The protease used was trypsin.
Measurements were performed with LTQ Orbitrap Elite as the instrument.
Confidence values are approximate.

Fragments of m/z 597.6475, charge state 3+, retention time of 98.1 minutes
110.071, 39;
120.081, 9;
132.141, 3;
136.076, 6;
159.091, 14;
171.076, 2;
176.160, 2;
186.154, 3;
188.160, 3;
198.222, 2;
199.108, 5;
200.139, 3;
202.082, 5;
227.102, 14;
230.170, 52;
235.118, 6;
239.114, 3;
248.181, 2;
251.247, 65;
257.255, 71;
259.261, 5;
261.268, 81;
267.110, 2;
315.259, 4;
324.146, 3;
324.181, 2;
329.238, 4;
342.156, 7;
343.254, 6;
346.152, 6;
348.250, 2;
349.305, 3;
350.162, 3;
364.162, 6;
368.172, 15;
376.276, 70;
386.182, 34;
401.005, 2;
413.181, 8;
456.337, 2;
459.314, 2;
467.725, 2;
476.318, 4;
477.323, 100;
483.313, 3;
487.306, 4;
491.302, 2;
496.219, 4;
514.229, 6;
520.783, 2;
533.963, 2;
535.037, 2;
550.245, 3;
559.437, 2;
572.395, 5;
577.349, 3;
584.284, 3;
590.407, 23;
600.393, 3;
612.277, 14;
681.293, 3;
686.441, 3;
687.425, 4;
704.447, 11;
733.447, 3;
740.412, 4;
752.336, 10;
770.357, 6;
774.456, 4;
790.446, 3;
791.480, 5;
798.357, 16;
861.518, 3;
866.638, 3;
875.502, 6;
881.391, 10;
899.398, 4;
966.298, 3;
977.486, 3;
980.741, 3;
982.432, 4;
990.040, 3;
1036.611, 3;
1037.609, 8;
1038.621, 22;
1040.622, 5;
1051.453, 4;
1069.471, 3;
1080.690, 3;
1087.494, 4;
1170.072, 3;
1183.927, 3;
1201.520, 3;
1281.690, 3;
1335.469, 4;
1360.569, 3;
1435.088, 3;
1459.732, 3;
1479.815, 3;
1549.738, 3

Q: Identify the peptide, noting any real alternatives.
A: FTHPEWTTSNLTK[TMT6plex]
How sure: secure
Alternatives: nothing close

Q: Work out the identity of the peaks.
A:
y(1): 376.276
y(2): 477.323
y(3): 590.407
y(4): 704.447
y(5): 791.480
b(3): 386.182
b(5): 612.277
b(6): 798.357
b(7): 899.398
b(10): 1201.520
y(2)-H2O: 459.314
y(3)-H2O: 572.395
y(4)-H2O: 686.441
y(4)-NH3: 687.425
y(5)-NH3: 774.456
y(6)-NH3: 875.502
b(3)-H2O: 368.172
b(7)-H2O: 881.391
b(8)-H2O: 982.432
b(9)-H2O: 1069.471
a(5): 584.284
a(6): 770.357
internal PE-CO: 199.108
internal SN: 202.082
internal PE: 227.102
internal HP: 235.118
internal TH: 239.114
internal HPE-H2O: 346.152
internal HPE: 364.162
internal PEW: 413.181
internal PEWT: 514.229
imm H: 110.071
imm F: 120.081
imm W: 159.091
tag ion: 230.170

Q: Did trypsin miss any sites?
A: The peptide contains none.

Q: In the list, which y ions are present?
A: y1, y2, y3, y4 and y5.